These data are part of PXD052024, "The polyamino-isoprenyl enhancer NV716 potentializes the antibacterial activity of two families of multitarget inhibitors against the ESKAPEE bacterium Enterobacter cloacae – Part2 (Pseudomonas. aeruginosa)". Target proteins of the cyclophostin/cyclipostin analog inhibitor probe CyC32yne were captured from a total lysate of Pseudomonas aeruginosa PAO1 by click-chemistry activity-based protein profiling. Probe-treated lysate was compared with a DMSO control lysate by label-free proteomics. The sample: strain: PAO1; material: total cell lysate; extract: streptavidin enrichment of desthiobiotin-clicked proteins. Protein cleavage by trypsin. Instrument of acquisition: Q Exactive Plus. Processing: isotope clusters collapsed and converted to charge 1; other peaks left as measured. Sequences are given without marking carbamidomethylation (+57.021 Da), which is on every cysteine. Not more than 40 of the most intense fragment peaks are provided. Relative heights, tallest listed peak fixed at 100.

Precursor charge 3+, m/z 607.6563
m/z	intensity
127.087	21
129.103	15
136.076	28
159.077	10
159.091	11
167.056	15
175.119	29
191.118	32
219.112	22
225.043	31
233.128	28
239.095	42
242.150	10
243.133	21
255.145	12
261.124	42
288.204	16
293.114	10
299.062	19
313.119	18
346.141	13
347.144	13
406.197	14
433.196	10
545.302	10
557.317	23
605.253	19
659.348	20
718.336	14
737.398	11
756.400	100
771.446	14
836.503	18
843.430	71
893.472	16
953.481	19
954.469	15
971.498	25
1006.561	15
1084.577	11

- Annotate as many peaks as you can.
  136.076: immonium Y; 175.119: y1; 191.118: a2; 219.112: b2; 242.150: LQ internal; 243.133: IE internal; 288.204: y2; 293.114: EY internal; 406.197: IEY internal; 545.302: y4; 659.348: y5; 737.398: b6; 756.400: y6; 843.430: y7; 953.481: y8-H2O; 954.469: y8-NH3; 971.498: y8; 1084.577: y9

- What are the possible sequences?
  AFIEYLLQSPNQELR
Reliability: almost certain, 99%

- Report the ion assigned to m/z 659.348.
  The identity of the m/z 659.348 peak is y5: the last 5 residues (NQELR), charge 1+.

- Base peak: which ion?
  What appears at m/z 756.400 is y6, namely the last 6 residues (PNQELR), charge 1+.

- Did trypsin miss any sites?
  No, none.